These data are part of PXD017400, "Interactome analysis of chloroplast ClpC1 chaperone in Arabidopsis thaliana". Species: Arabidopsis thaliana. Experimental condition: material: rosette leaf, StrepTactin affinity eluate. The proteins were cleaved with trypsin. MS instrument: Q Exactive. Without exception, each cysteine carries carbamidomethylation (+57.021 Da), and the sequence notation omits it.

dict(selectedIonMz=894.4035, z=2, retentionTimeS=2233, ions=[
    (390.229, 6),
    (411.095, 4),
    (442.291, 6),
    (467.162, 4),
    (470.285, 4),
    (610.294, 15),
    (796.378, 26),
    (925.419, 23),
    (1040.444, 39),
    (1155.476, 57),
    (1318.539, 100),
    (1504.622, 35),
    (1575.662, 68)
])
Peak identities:
* 610.29 = y5
* 796.38 = y6
* 925.42 = y7
* 1040.44 = y8
* 1155.48 = y9
* 1318.54 = y10
* 1504.62 = y11
* 1575.66 = y12
* 470.29 = b4
Sequence: VIAWYDN(+0.98)EWGYSQR - 0.90
Theoretical neutral mass: 1786.7951 Da | Precursor mass error: -1.5 ppm | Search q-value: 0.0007 | Precursor neutral mass: 1786.792 Da